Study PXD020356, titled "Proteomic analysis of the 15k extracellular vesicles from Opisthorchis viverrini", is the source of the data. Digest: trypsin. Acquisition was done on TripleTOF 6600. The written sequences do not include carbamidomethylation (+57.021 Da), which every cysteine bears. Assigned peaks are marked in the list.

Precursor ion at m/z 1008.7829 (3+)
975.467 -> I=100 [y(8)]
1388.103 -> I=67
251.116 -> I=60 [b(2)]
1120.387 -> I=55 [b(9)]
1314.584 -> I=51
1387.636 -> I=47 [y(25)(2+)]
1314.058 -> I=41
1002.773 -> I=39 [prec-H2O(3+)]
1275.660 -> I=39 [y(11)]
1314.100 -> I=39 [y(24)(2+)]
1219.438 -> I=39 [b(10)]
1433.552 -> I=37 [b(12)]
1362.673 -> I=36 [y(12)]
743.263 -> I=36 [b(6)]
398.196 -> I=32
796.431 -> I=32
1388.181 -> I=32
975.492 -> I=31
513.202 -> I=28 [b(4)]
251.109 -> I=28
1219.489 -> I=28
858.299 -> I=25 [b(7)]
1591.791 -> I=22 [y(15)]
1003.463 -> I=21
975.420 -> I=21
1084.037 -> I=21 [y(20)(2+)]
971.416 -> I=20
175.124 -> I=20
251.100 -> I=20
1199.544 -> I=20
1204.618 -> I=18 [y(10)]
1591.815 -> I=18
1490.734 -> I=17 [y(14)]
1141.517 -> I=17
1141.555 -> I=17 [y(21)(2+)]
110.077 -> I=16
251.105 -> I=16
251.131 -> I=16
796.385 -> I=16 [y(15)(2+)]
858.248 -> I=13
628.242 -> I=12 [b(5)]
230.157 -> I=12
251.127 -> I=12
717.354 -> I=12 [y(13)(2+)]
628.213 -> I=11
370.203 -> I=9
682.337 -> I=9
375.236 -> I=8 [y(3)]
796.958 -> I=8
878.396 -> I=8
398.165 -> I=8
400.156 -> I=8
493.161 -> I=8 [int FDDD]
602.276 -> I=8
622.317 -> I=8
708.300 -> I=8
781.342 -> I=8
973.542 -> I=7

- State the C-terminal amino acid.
  Arginine [R].

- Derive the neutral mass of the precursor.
  3023.327 Da, the result of (m/z minus 1.00728) times 3.

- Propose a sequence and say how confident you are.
  [Acetyl]-AHFDDDDFDVVDTGASATKPQQCSSLR (almost certain)